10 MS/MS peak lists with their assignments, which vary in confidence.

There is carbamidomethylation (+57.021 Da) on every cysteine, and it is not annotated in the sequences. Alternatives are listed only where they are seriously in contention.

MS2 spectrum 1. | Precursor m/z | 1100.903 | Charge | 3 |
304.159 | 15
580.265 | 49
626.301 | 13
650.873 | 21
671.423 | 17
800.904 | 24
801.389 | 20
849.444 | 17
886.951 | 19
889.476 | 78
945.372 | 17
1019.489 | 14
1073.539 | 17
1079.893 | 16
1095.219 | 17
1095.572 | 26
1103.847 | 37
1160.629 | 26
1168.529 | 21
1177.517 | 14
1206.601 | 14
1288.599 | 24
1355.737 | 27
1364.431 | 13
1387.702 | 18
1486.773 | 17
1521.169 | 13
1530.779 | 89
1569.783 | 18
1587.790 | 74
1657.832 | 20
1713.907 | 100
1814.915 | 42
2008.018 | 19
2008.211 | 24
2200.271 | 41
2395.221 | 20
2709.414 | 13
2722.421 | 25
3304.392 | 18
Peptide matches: {"KLVETVACGGNLLMNIGPTGDGTIPVIFEER": "strong"}
Modifications: only the fixed ones
Formula: C144H238N38O46S2
Calculated monoisotopic mass: 3299.6894 Da
Taxon: Mus musculus
Order not fixed by the main ion series: K1-L13, P18-D21, G22-I24, P25-I27, F28-E29, E30-R31
Interpreted peaks:
304.159 | 15 [y2]
580.265 | 49 [y4]
626.301 | 13 [?]
650.873 | 21 [?]
671.423 | 17 [?]
800.904 | 24 [b15²⁺]
801.389 | 20 [?]
849.444 | 17 [?]
886.951 | 19 [?]
889.476 | 78 [y7]
945.372 | 17 [?]
1019.489 | 14 [?]
1073.539 | 17 [?]
1079.893 | 16 [?]
1095.219 | 17 [prec-NH3³⁺]
1095.572 | 26 [?]
1103.847 | 37 [?]
1160.629 | 26 [y10]
1168.529 | 21 [?]
1177.517 | 14 [?]
1206.601 | 14 [b24²⁺]
1288.599 | 24 [?]
1355.737 | 27 [b13]
1364.431 | 13 [?]
1387.702 | 18 [?]
1486.773 | 17 [b14]
1521.169 | 13 [?]
1530.779 | 89 [y14]
1569.783 | 18 [y15-H2O]
1587.790 | 74 [y15]
1657.832 | 20 [?]
1713.907 | 100 [b16]
1814.915 | 42 [y17]
2008.018 | 19 [b20-H2O]
2008.211 | 24 [?]
2200.271 | 41 [?]
2395.221 | 20 [b24-NH3]
2709.414 | 13 [?]
2722.421 | 25 [?]
3304.392 | 18 [?]

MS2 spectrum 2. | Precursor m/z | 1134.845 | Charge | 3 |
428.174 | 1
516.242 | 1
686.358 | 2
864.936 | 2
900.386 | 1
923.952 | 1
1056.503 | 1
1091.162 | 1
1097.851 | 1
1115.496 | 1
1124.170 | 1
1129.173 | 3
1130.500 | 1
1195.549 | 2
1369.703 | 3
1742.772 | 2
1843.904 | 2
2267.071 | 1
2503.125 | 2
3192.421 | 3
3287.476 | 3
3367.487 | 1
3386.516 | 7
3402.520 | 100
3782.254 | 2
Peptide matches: {"NPTDACQLNYDMHNPFDICAASYRPIYR": "weak"}
Interpreted peaks:
428.174 | 1 [b4]
516.242 | 1 [?]
686.358 | 2 [?]
864.936 | 2 [y14²⁺]
900.386 | 1 [b8]
923.952 | 1 [?]
1056.503 | 1 [?]
1091.162 | 1 [?]
1097.851 | 1 [?]
1115.496 | 1 [?]
1124.170 | 1 [?]
1129.173 | 3 [prec-NH3³⁺]
1130.500 | 1 [?]
1195.549 | 2 [?]
1369.703 | 3 [y11]
1742.772 | 2 [?]
1843.904 | 2 [?]
2267.071 | 1 [?]
2503.125 | 2 [y20]
3192.421 | 3 [?]
3287.476 | 3 [?]
3367.487 | 1 [?]
3386.516 | 7 [?]
3402.520 | 100 [prec]
3782.254 | 2 [?]

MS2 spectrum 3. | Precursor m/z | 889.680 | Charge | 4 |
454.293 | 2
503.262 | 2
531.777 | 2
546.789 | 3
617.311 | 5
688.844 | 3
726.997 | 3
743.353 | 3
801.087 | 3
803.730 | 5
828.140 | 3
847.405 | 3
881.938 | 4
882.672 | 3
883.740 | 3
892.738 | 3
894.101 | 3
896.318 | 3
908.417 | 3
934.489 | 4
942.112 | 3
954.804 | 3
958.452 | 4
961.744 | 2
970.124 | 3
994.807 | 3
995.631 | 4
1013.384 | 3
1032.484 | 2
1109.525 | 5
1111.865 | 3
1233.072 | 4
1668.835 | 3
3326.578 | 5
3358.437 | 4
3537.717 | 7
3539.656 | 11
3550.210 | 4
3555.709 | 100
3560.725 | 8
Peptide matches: {"KTPWAAVNHSSASYSNWPGHLDSQTTTAVGSAAR": "strong"}
Modifications: none
Formula: C154H231N47O51
Calculated monoisotopic mass: 3554.6927 Da
Taxon: Mus musculus
Order not fixed by the main ion series: K1-T2, P3-H9, S11-W17, P18-H20, L21-S23, T27-V29, G30-R34
Interpreted peaks:
454.293 | 2 [?]
503.262 | 2 [b9²⁺]
531.777 | 2 [y11²⁺]
546.789 | 3 [b10²⁺]
617.311 | 5 [b12-NH3²⁺]
688.844 | 3 [?]
726.997 | 3 [b20³⁺]
743.353 | 3 [?]
801.087 | 3 [?]
803.730 | 5 [?]
828.140 | 3 [?]
847.405 | 3 [?]
881.938 | 4 [?]
882.672 | 3 [?]
883.740 | 3 [?]
892.738 | 3 [?]
894.101 | 3 [?]
896.318 | 3 [?]
908.417 | 3 [b25³⁺]
934.489 | 4 [y10]
942.112 | 3 [b26³⁺]
954.804 | 3 [?]
958.452 | 4 [?]
961.744 | 2 [?]
970.124 | 3 [?]
994.807 | 3 [?]
995.631 | 4 [?]
1013.384 | 3 [?]
1032.484 | 2 [b29³⁺]
1109.525 | 5 [y32³⁺]
1111.865 | 3 [?]
1233.072 | 4 [?]
1668.835 | 3 [y17]
3326.578 | 5 [y32]
3358.437 | 4 [?]
3537.717 | 7 [?]
3539.656 | 11 [?]
3550.210 | 4 [?]
3555.709 | 100 [?]
3560.725 | 8 [?]

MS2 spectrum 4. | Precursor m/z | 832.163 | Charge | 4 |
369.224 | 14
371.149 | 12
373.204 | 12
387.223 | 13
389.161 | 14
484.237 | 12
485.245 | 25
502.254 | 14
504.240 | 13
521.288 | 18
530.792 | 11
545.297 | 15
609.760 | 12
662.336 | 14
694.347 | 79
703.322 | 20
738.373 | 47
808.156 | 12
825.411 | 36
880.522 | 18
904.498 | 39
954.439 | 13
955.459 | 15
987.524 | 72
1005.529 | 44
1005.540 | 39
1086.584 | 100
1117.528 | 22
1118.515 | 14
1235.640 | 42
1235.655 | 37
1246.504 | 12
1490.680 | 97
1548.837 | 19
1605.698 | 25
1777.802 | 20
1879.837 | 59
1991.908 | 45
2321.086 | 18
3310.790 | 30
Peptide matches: {"GAVLHSEPLTVMVLTATDPFEYESPEHEVK": "strong"}
Modifications: none
Formula: C149H229N35O49S
Calculated monoisotopic mass: 3324.6224 Da
Order not fixed by the main ion series: G1-E7, P8-L9, V11-M12, L14-T15, A16-T17, P19-E21, P25-K30
Interpreted peaks:
369.224 | 14 [?]
371.149 | 12 [?]
373.204 | 12 [?]
387.223 | 13 [internal LTAT]
389.161 | 14 [?]
484.237 | 12 [?]
485.245 | 25 [?]
502.254 | 14 [?]
504.240 | 13 [?]
521.288 | 18 [?]
530.792 | 11 [?]
545.297 | 15 [?]
609.760 | 12 [?]
662.336 | 14 [?]
694.347 | 79 [b7]
703.322 | 20 [?]
738.373 | 47 [y6]
808.156 | 12 [?]
825.411 | 36 [y7]
880.522 | 18 [?]
904.498 | 39 [b9]
954.439 | 13 [y8]
955.459 | 15 [?]
987.524 | 72 [b10-H2O]
1005.529 | 44 [?]
1005.540 | 39 [b10]
1086.584 | 100 [b11-H2O]
1117.528 | 22 [y9]
1118.515 | 14 [?]
1235.640 | 42 [b12]
1235.655 | 37 [?]
1246.504 | 12 [?]
1490.680 | 97 [y12]
1548.837 | 19 [b15]
1605.698 | 25 [y13]
1777.802 | 20 [y15]
1879.837 | 59 [?]
1991.908 | 45 [y17]
2321.086 | 18 [y20]
3310.790 | 30 [?]

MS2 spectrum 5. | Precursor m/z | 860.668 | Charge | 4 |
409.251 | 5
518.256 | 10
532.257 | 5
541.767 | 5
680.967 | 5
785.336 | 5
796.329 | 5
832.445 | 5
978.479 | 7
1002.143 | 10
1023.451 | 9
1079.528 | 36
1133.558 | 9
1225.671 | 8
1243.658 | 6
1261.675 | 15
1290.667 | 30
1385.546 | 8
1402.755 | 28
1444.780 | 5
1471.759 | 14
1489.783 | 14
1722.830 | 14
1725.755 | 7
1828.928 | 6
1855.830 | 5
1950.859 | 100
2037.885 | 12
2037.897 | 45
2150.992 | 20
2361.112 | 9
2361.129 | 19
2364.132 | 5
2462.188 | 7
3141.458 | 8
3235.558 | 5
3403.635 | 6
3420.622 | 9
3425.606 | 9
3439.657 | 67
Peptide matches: {"VSIHSLGHM[Oxidation]TPILSPQNLLSCDTHHQQGCR": "strong"}
Modifications: oxidation on M9
Formula: C143H231N47O46S3
Calculated monoisotopic mass: 3438.6343 Da
Taxon: Mus musculus
Order not fixed by the main ion series: V1-M9, P11-I12, P15-Q16, S20-D22, T23-H24, H25-R30
Interpreted peaks:
409.251 | 5 [?]
518.256 | 10 [?]
532.257 | 5 [?]
541.767 | 5 [?]
680.967 | 5 [?]
785.336 | 5 [y6]
796.329 | 5 [?]
832.445 | 5 [?]
978.479 | 7 [b9]
1002.143 | 10 [?]
1023.451 | 9 [y8]
1079.528 | 36 [b10]
1133.558 | 9 [?]
1225.671 | 8 [b12-CH4SO]
1243.658 | 6 [?]
1261.675 | 15 [?]
1290.667 | 30 [?]
1385.546 | 8 [y11]
1402.755 | 28 [b13]
1444.780 | 5 [?]
1471.759 | 14 [b14-H2O]
1489.783 | 14 [b14]
1722.830 | 14 [?]
1725.755 | 7 [y14]
1828.928 | 6 [b17]
1855.830 | 5 [?]
1950.859 | 100 [y16]
2037.885 | 12 [?]
2037.897 | 45 [y17]
2150.992 | 20 [y18]
2361.112 | 9 [y20]
2361.129 | 19 [?]
2364.132 | 5 [?]
2462.188 | 7 [y21]
3141.458 | 8 [?]
3235.558 | 5 [y28-H2O]
3403.635 | 6 [?]
3420.622 | 9 [?]
3425.606 | 9 [?]
3439.657 | 67 [prec]

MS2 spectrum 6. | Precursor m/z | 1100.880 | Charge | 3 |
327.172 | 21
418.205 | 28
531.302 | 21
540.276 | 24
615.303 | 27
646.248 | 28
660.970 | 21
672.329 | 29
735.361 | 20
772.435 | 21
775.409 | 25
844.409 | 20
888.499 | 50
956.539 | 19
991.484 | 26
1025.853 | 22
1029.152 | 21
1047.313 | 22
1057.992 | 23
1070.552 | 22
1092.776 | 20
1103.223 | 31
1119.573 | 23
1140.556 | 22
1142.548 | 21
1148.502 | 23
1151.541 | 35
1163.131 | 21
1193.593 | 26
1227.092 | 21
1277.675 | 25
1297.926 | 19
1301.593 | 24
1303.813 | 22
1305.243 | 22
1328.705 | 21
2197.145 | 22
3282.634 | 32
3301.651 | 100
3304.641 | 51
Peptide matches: {"NDWETTIENFHVVETLADNAIIVYQTHK": "weak"}
Interpreted peaks:
327.172 | 21 [?]
418.205 | 28 [?]
531.302 | 21 [?]
540.276 | 24 [?]
615.303 | 27 [?]
646.248 | 28 [b5]
660.970 | 21 [?]
672.329 | 29 [?]
735.361 | 20 [?]
772.435 | 21 [?]
775.409 | 25 [y6]
844.409 | 20 [?]
888.499 | 50 [y7]
956.539 | 19 [?]
991.484 | 26 [?]
1025.853 | 22 [?]
1029.152 | 21 [?]
1047.313 | 22 [?]
1057.992 | 23 [b18²⁺]
1070.552 | 22 [?]
1092.776 | 20 [?]
1103.223 | 31 [?]
1119.573 | 23 [?]
1140.556 | 22 [?]
1142.548 | 21 [?]
1148.502 | 23 [?]
1151.541 | 35 [?]
1163.131 | 21 [?]
1193.593 | 26 [?]
1227.092 | 21 [?]
1277.675 | 25 [y22²⁺]
1297.926 | 19 [?]
1301.593 | 24 [?]
1303.813 | 22 [?]
1305.243 | 22 [?]
1328.705 | 21 [?]
2197.145 | 22 [?]
3282.634 | 32 [?]
3301.651 | 100 [?]
3304.641 | 51 [?]

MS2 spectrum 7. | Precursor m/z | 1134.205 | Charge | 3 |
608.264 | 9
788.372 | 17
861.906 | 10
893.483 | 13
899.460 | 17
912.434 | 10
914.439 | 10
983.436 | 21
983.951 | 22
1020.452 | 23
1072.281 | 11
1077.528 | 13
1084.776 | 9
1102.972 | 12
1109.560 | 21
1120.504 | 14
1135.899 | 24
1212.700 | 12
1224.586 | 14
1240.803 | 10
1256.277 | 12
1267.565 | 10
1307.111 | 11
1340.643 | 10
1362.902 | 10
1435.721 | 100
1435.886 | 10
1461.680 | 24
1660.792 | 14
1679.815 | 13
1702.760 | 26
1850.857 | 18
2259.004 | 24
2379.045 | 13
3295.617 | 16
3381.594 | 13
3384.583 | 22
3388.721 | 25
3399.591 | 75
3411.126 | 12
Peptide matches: {"NKDVFQCEVQNVNFQDPASASESINFWVK": "strong"}
Modifications: only the fixed ones
Formula: C150H222N40O49S
Calculated monoisotopic mass: 3399.5830 Da
Taxon: Mus musculus
Order not fixed by the main ion series: N1-V9, Q10-V12, P17-A20, S23-K29
Interpreted peaks:
608.264 | 9 [?]
788.372 | 17 [b13²⁺]
861.906 | 10 [b14²⁺]
893.483 | 13 [y7]
899.460 | 17 [?]
912.434 | 10 [?]
914.439 | 10 [?]
983.436 | 21 [b16²⁺]
983.951 | 22 [?]
1020.452 | 23 [?]
1072.281 | 11 [?]
1077.528 | 13 [?]
1084.776 | 9 [?]
1102.972 | 12 [?]
1109.560 | 21 [y9]
1120.504 | 14 [b9]
1135.899 | 24 [?]
1212.700 | 12 [?]
1224.586 | 14 [?]
1240.803 | 10 [?]
1256.277 | 12 [?]
1267.565 | 10 [?]
1307.111 | 11 [?]
1340.643 | 10 [?]
1362.902 | 10 [?]
1435.721 | 100 [y13]
1435.886 | 10 [?]
1461.680 | 24 [b12]
1660.792 | 14 [y15-H2O]
1679.815 | 13 [?]
1702.760 | 26 [?]
1850.857 | 18 [b15]
2259.004 | 24 [?]
2379.045 | 13 [b21]
3295.617 | 16 [?]
3381.594 | 13 [?]
3384.583 | 22 [?]
3388.721 | 25 [?]
3399.591 | 75 [?]
3411.126 | 12 [?]

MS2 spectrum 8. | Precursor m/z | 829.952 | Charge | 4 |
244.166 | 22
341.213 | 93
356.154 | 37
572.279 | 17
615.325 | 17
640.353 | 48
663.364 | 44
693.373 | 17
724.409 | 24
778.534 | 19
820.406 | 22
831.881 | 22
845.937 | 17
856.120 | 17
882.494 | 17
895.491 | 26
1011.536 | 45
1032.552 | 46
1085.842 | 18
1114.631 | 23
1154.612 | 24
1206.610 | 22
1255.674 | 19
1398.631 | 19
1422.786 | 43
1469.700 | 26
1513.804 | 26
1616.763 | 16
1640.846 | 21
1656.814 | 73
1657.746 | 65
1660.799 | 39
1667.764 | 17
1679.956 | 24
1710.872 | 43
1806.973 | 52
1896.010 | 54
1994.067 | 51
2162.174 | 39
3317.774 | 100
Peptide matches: {"[Acetyl]-ANQVIRCKAAVAWEAGKPLSIEEIEVAPPK": "strong"}
Modifications: acetylation on the N-terminus
Formula: C148H242N40O44S
Calculated monoisotopic mass: 3315.7649 Da
Taxon: Mus musculus
Order not fixed by the main ion series: A1-Q3, V4-R6, C7-A10, A12-W13, E14-A15, G16-K17, P18-I21, E23-A27, P29-K30
Interpreted peaks:
244.166 | 22 [y2]
341.213 | 93 [y3]
356.154 | 37 [b3]
572.279 | 17 [?]
615.325 | 17 [?]
640.353 | 48 [?]
663.364 | 44 [?]
693.373 | 17 [?]
724.409 | 24 [b6]
778.534 | 19 [?]
820.406 | 22 [?]
831.881 | 22 [?]
845.937 | 17 [?]
856.120 | 17 [?]
882.494 | 17 [y8]
895.491 | 26 [y17-NH3²⁺]
1011.536 | 45 [y9]
1032.552 | 46 [y19²⁺]
1085.842 | 18 [?]
1114.631 | 23 [?]
1154.612 | 24 [b10]
1206.610 | 22 [?]
1255.674 | 19 [?]
1398.631 | 19 [?]
1422.786 | 43 [y26-H2O²⁺]
1469.700 | 26 [?]
1513.804 | 26 [?]
1616.763 | 16 [?]
1640.846 | 21 [?]
1656.814 | 73 [?]
1657.746 | 65 [?]
1660.799 | 39 [?]
1667.764 | 17 [?]
1679.956 | 24 [?]
1710.872 | 43 [b15]
1806.973 | 52 [y17]
1896.010 | 54 [b17]
1994.067 | 51 [?]
2162.174 | 39 [?]
3317.774 | 100 [?]

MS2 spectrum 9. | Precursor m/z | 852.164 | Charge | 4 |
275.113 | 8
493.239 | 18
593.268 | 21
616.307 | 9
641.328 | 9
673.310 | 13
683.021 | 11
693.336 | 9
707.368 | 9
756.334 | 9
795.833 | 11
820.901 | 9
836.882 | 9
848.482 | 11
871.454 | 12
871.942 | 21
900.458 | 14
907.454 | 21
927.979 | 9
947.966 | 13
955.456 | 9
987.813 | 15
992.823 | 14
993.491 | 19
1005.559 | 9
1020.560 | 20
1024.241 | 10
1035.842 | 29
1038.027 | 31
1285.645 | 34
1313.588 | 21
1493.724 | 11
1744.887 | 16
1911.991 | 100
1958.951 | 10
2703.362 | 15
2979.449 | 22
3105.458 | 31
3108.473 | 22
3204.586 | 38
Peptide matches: {"SNVELCRDQTQYGLIDEVHQLEATINTMK": "strong"}
Modifications: only the fixed ones
Formula: C143H233N41O51S2
Calculated monoisotopic mass: 3404.6341 Da
Taxon: Mus musculus
Order not fixed by the main ion series: S1-N2, L5-C6, R7-Q11, I15-V18, H19-Q20, E22-A23, T24-I25, N26-K29
Interpreted peaks:
275.113 | 8 [?]
493.239 | 18 [y4]
593.268 | 21 [b10-H2O²⁺]
616.307 | 9 [?]
641.328 | 9 [?]
673.310 | 13 [?]
683.021 | 11 [?]
693.336 | 9 [?]
707.368 | 9 [y6]
756.334 | 9 [?]
795.833 | 11 [?]
820.901 | 9 [?]
836.882 | 9 [?]
848.482 | 11 [?]
871.454 | 12 [y15²⁺]
871.942 | 21 [?]
900.458 | 14 [?]
907.454 | 21 [y8]
927.979 | 9 [y16²⁺]
947.966 | 13 [y17-NH3²⁺]
955.456 | 9 [?]
987.813 | 15 [?]
992.823 | 14 [y25³⁺]
993.491 | 19 [?]
1005.559 | 9 [?]
1020.560 | 20 [y9]
1024.241 | 10 [?]
1035.842 | 29 [y26³⁺]
1038.027 | 31 [y18²⁺]
1285.645 | 34 [y11]
1313.588 | 21 [b11-H2O]
1493.724 | 11 [?]
1744.887 | 16 [?]
1911.991 | 100 [y17]
1958.951 | 10 [?]
2703.362 | 15 [y23]
2979.449 | 22 [?]
3105.458 | 31 [y26]
3108.473 | 22 [?]
3204.586 | 38 [y27]

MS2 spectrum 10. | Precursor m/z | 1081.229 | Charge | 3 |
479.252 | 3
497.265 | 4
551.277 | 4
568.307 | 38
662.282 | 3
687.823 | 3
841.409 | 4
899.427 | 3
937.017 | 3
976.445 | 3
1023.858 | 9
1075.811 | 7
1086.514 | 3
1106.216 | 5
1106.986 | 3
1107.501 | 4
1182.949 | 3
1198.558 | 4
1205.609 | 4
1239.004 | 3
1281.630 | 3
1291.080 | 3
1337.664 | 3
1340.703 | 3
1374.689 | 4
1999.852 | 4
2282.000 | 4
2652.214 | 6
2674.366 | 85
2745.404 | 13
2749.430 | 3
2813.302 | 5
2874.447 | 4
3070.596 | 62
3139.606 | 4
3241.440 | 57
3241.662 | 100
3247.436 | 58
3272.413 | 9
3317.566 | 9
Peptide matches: {"TAPVQAPPAPVTVTETPEPAMPSGVYRPPGAR": "weak"}
Interpreted peaks:
479.252 | 3 [b5-H2O]
497.265 | 4 [b5]
551.277 | 4 [b6-NH3]
568.307 | 38 [b6]
662.282 | 3 [?]
687.823 | 3 [?]
841.409 | 4 [?]
899.427 | 3 [?]
937.017 | 3 [?]
976.445 | 3 [?]
1023.858 | 9 [y30³⁺]
1075.811 | 7 [?]
1086.514 | 3 [?]
1106.216 | 5 [?]
1106.986 | 3 [?]
1107.501 | 4 [?]
1182.949 | 3 [?]
1198.558 | 4 [?]
1205.609 | 4 [?]
1239.004 | 3 [?]
1281.630 | 3 [?]
1291.080 | 3 [?]
1337.664 | 3 [y26²⁺]
1340.703 | 3 [y13-H2O]
1374.689 | 4 [?]
1999.852 | 4 [?]
2282.000 | 4 [?]
2652.214 | 6 [?]
2674.366 | 85 [y26]
2745.404 | 13 [b27]
2749.430 | 3 [?]
2813.302 | 5 [?]
2874.447 | 4 [?]
3070.596 | 62 [?]
3139.606 | 4 [?]
3241.440 | 57 [?]
3241.662 | 100 [prec]
3247.436 | 58 [?]
3272.413 | 9 [?]
3317.566 | 9 [?]

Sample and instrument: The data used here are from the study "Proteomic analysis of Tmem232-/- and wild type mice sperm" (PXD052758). The sample was obtained from Mus musculus. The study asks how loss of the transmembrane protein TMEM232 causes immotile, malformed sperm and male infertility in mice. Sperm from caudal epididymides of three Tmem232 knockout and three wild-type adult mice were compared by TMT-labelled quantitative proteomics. The peptides result from digestion with trypsin. Acquisition was done on timsTOF Pro. These are deconvoluted peaks, so an ion of higher charge, the precursor included, can appear at its 1+ m/z.